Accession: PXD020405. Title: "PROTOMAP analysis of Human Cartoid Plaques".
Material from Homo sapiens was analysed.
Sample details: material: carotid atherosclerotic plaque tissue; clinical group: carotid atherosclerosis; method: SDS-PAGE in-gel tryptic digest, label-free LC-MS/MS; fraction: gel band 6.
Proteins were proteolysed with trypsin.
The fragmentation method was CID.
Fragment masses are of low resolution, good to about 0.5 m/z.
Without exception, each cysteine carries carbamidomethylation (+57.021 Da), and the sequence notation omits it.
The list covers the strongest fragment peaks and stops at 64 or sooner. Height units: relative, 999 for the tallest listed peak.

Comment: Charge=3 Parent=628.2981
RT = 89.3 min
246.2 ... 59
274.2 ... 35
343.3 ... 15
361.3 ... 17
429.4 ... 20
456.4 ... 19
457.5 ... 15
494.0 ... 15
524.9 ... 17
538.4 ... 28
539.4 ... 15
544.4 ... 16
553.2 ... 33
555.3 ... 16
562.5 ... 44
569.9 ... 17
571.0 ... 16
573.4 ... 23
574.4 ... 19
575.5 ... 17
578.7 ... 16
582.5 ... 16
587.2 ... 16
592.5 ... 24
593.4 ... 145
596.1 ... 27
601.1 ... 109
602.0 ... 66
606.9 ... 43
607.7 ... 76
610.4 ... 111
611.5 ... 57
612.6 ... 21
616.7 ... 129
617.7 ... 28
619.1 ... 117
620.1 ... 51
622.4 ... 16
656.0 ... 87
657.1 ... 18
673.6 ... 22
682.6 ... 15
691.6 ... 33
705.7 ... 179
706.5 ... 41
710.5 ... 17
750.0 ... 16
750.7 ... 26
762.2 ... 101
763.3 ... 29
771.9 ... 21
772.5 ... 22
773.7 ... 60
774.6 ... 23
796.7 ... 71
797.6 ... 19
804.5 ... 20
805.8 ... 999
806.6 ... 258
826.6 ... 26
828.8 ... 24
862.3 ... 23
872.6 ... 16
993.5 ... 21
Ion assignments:
562.5: y5
691.6: y6 +E
804.5: y7 +I
656.0: y11^2
705.7: y12^2 +V
762.2: y13^2 +L
805.8: y14^2 +S
862.3: y15^2 +L
274.2: b2 +CL
573.4: b5 +SLV
246.2: a2
Possible sequences:
#1 CLSLVM[+15.9949]DDEIESEAKK (0.99)
Mods: oxidation on M6; Calculated mass: 1881.8700 Da; Error: +1.3 ppm; Order not shown by the fragments: M6-E9, S12-K16